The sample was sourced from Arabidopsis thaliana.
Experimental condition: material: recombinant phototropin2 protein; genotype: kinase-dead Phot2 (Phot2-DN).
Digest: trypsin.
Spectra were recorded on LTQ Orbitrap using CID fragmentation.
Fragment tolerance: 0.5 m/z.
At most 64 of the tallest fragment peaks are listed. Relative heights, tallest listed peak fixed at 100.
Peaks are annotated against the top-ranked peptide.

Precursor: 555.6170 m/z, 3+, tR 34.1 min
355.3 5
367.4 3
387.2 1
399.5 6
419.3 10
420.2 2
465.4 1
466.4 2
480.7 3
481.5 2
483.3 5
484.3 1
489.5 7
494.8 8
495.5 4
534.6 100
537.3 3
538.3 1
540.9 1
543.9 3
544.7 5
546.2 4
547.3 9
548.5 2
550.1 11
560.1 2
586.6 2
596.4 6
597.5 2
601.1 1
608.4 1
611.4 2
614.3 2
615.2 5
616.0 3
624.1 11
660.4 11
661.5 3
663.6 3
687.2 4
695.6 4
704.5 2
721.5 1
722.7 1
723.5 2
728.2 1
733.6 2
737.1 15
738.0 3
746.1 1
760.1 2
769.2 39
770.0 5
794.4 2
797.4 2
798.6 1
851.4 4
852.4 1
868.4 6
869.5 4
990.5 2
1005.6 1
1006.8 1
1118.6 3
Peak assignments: 419.3 y(3), 547.3 y(4), 660.4 y(5), 797.4 y(6), 399.5 y(6)++, 586.6 y(9)++, 695.6 y(10)++, 769.2 y(11)++, 868.4 b(6), 1118.6 b(8), 560.1 b(8)++, 624.1 b(9)++, 704.5 b(5)-NH3, 737.1 b(11)-H2O++, 550.1 precursor-H2O+++, 420.2 y(3) isotope, 548.5 y(4) isotope, 661.5 y(5) isotope, 798.6 y(6) isotope, 869.5 b(6) isotope
Hits:
1. KFW[Dioxidation]NIFHLQPM[Oxidation]R: 0.40
2. KFW[Dioxidation]NLFHLQPM[Oxidation]R: 0.40
3. KFW[Dioxidation]NIFHLQP[Oxidation]MR: 0.05
Measured neutral mass: 1663.829 Da